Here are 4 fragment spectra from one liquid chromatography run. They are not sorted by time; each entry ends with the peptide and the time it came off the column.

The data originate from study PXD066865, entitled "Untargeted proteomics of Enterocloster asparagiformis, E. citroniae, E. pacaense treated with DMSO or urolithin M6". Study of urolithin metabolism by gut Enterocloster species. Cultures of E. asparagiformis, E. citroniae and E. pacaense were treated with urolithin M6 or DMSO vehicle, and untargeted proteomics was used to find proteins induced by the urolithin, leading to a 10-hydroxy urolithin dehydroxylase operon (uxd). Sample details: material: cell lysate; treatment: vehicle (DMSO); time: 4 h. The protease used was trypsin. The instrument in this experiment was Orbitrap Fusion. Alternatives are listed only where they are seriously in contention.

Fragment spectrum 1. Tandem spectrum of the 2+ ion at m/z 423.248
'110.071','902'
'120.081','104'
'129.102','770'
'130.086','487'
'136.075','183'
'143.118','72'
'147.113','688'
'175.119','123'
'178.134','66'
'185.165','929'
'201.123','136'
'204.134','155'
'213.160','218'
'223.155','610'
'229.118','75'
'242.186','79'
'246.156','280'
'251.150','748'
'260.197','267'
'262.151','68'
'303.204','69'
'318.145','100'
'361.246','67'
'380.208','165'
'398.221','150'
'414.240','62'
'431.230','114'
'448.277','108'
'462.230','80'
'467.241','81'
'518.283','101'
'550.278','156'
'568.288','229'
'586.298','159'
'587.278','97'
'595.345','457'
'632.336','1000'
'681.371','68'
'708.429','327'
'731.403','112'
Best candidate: HLFSTLK (99%)
Fragment assignments:
'110.071','902' = immonium H
'120.081','104' = immonium F
'129.102','770' = y1-H2O
'130.086','487' = y1-NH3
'136.075','183' = unassigned
'143.118','72' = unassigned
'147.113','688' = y1
'175.119','123' = unassigned
'178.134','66' = unassigned
'185.165','929' = unassigned
'201.123','136' = unassigned
'204.134','155' = unassigned
'213.160','218' = unassigned
'223.155','610' = a2
'229.118','75' = unassigned
'242.186','79' = y2-H2O
'246.156','280' = unassigned
'251.150','748' = b2
'260.197','267' = y2
'262.151','68' = unassigned
'303.204','69' = unassigned
'318.145','100' = unassigned
'361.246','67' = y3
'380.208','165' = b3-H2O
'398.221','150' = b3
'414.240','62' = precursor-H2O²⁺
'431.230','114' = unassigned
'448.277','108' = y4
'462.230','80' = unassigned
'467.241','81' = b4-H2O
'518.283','101' = unassigned
'550.278','156' = unassigned
'568.288','229' = b5-H2O
'586.298','159' = b5
'587.278','97' = unassigned
'595.345','457' = y5
'632.336','1000' = unassigned
'681.371','68' = b6-H2O
'708.429','327' = y6
'731.403','112' = unassigned
tR = 55.2 min

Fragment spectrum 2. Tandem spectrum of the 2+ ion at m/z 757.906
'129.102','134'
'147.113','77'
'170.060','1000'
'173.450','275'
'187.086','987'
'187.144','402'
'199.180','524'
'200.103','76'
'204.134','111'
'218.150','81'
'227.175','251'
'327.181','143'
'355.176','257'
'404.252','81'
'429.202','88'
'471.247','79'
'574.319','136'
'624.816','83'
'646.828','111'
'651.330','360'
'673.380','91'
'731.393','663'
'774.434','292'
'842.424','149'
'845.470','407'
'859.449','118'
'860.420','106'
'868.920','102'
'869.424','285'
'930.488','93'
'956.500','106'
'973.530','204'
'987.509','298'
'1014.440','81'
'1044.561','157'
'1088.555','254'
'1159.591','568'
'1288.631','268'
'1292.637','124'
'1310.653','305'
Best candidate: LIEDAQATVDQIAK (99%)
Fragment assignments:
'129.102','134' = y1-H2O
'147.113','77' = y1
'170.060','1000' = unassigned
'173.450','275' = unassigned
'187.086','987' = unassigned
'187.144','402' = unassigned
'199.180','524' = a2
'200.103','76' = unassigned
'204.134','111' = unassigned
'218.150','81' = y2
'227.175','251' = b2
'327.181','143' = unassigned
'355.176','257' = unassigned
'404.252','81' = unassigned
'429.202','88' = unassigned
'471.247','79' = b4
'574.319','136' = y5
'624.816','83' = unassigned
'646.828','111' = unassigned
'651.330','360' = unassigned
'673.380','91' = unassigned
'731.393','663' = unassigned
'774.434','292' = y7
'842.424','149' = b8
'845.470','407' = y8
'859.449','118' = unassigned
'860.420','106' = unassigned
'868.920','102' = unassigned
'869.424','285' = unassigned
'930.488','93' = unassigned
'956.500','106' = y9-NH3
'973.530','204' = y9
'987.509','298' = unassigned
'1014.440','81' = unassigned
'1044.561','157' = y10
'1088.555','254' = unassigned
'1159.591','568' = y11
'1288.631','268' = y12
'1292.637','124' = unassigned
'1310.653','305' = unassigned
tR = 90.9 min

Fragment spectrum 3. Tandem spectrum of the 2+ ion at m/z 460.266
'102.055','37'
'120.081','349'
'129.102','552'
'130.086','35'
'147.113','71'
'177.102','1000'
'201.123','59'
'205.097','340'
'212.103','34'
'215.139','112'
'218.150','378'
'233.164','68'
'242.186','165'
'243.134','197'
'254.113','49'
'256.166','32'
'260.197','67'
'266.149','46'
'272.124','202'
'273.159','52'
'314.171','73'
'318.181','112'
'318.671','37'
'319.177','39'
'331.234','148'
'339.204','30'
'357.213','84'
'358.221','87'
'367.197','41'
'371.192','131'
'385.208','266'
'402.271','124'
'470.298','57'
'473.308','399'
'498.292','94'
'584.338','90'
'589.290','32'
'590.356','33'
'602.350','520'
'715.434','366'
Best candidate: GFIEAALKA (99%)
Fragment assignments:
'102.055','37' = immonium E
'120.081','349' = immonium F
'129.102','552' = unassigned
'130.086','35' = unassigned
'147.113','71' = unassigned
'177.102','1000' = a2
'201.123','59' = y2-NH3
'205.097','340' = b2
'212.103','34' = unassigned
'215.139','112' = int IE-CO
'218.150','378' = y2
'233.164','68' = unassigned
'242.186','165' = int LK
'243.134','197' = int IE
'254.113','49' = int EAA-H2O
'256.166','32' = int AAL
'260.197','67' = unassigned
'266.149','46' = unassigned
'272.124','202' = int EAA
'273.159','52' = unassigned
'314.171','73' = int IEA
'318.181','112' = b3
'318.671','37' = unassigned
'319.177','39' = unassigned
'331.234','148' = y3
'339.204','30' = unassigned
'357.213','84' = unassigned
'358.221','87' = y7²⁺
'367.197','41' = unassigned
'371.192','131' = unassigned
'385.208','266' = int IEAA
'402.271','124' = y4
'470.298','57' = unassigned
'473.308','399' = y5
'498.292','94' = unassigned
'584.338','90' = y6-H2O
'589.290','32' = unassigned
'590.356','33' = unassigned
'602.350','520' = y6
'715.434','366' = y7
tR = 96.1 min

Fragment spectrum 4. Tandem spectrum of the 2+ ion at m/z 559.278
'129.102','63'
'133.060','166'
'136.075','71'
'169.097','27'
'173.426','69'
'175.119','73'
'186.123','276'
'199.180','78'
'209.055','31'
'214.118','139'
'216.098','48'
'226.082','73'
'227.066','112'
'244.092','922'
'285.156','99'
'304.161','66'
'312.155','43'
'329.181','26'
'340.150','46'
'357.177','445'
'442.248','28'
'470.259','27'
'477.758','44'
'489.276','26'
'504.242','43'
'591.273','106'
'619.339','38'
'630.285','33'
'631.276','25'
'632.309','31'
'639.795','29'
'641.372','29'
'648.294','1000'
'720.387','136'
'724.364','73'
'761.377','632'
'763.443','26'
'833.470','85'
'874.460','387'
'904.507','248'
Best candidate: DQLIGSAEER (99%)
Fragment assignments:
'129.102','63' = unassigned
'133.060','166' = unassigned
'136.075','71' = unassigned
'169.097','27' = unassigned
'173.426','69' = unassigned
'175.119','73' = y1
'186.123','276' = unassigned
'199.180','78' = unassigned
'209.055','31' = unassigned
'214.118','139' = unassigned
'216.098','48' = a2
'226.082','73' = b2-H2O
'227.066','112' = b2-NH3
'244.092','922' = b2
'285.156','99' = unassigned
'304.161','66' = y2
'312.155','43' = unassigned
'329.181','26' = a3
'340.150','46' = b3-NH3
'357.177','445' = b3
'442.248','28' = unassigned
'470.259','27' = b4
'477.758','44' = unassigned
'489.276','26' = unassigned
'504.242','43' = y4
'591.273','106' = y5
'619.339','38' = unassigned
'630.285','33' = y6-H2O
'631.276','25' = unassigned
'632.309','31' = unassigned
'639.795','29' = unassigned
'641.372','29' = unassigned
'648.294','1000' = y6
'720.387','136' = unassigned
'724.364','73' = unassigned
'761.377','632' = y7
'763.443','26' = unassigned
'833.470','85' = unassigned
'874.460','387' = y8
'904.507','248' = unassigned
tR = 58.7 min